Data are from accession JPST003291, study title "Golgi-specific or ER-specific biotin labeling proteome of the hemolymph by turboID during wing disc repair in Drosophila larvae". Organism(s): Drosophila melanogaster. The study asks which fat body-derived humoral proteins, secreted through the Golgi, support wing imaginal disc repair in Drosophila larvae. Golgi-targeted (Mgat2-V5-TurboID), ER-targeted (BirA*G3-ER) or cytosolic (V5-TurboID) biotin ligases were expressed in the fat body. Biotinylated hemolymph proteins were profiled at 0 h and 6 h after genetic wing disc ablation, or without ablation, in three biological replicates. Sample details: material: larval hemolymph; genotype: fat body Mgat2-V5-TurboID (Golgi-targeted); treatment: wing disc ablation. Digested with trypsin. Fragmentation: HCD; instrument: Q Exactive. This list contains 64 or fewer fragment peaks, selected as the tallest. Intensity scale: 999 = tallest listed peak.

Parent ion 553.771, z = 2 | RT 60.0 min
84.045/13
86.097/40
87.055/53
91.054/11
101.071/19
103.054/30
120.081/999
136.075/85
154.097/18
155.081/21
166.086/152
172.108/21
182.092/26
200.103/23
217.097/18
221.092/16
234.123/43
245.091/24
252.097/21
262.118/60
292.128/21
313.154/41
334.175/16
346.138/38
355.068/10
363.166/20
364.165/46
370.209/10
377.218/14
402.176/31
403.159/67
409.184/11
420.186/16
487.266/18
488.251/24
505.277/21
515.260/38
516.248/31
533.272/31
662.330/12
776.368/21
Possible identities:
1. QAYGLFNFF	0.99
Cleavages seen: 6 of 8
Observed mass: 1105.527 Da
Cleavage: one end was not made by the enzyme
Residues whose order the peaks leave open: Q1-A2, F6-N7
Fragment annotation:
166.086	y1
313.154	y2
200.103	b2
363.166	b3
420.186	b4
533.272	b5
409.184	y3-H2O
182.092	b2-H2O
346.138	b3-NH3
402.176	b4-H2O
403.159	b4-NH3
515.260	b5-H2O
516.248	b5-NH3
662.330	b6-H2O
776.368	b7-H2O
101.071	a1
172.108	a2
505.277	a5
221.092	internal YG
234.123	internal FN-CO
262.118	internal FN
292.128	internal AYG
334.175	internal YGL
84.045	immonium Q-NH3
86.097	immonium L/I
87.055	immonium N
120.081	immonium F
136.075	immonium Y